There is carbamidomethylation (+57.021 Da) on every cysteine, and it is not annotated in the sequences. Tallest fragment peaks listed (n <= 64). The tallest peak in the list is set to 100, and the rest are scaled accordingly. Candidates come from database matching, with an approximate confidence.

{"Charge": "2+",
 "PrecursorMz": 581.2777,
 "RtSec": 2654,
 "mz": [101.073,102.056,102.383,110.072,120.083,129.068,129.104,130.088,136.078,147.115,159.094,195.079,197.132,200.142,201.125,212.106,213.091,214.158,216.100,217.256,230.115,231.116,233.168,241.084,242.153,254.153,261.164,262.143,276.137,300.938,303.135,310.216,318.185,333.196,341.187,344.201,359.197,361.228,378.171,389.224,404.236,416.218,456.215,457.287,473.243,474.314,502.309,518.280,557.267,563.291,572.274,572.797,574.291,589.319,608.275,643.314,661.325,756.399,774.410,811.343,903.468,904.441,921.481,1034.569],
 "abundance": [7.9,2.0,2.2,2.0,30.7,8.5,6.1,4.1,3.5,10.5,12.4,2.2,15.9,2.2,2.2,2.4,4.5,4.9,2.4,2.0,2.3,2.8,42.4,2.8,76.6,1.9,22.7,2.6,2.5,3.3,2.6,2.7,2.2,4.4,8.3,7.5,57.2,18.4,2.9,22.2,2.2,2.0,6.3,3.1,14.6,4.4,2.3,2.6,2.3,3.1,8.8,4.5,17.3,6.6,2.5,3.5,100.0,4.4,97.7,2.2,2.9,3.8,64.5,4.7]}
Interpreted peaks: y1 +K 147.115, y2 +W 333.196, y3 +A 404.236, y4 +N 518.280, y5 +A 589.319, y7 +EW 904.441, y1-18 129.104, y1-17 130.088, b2-17 241.084, b7-18 811.343, a1 101.073, a2 230.115, precursor-18^2 572.274, Imm-E 102.056, Imm-W 159.094
Call: QEEWANAWK - highly likely, 90%
Formula: C53H72N14O16
Precursor mass error: +13.6 ppm
Cleavages seen: 6 of 8
From protein: Ribosomal protein L11 methyltransferase (prmA, A0A1D2L8J4)
Location: 107-115
Species: Brochothrix thermosphacta
Probably co-isolated: GALFISTNPDK/2 at m/z 581.82, with b2 129.068, b3 242.153, y2 262.143, y3 359.197, b4 389.224, y4 473.243, b5 502.309, y5 574.291, y6 661.325, y7 774.410, y8 921.481, y9 1034.569

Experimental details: Sample details: material: bacterial cells; medium: meat simulation medium; time: exponential growth phase. Digestion was done with trypsin. Instrument used: Q Exactive HF-X. Fragmentation used: HCD.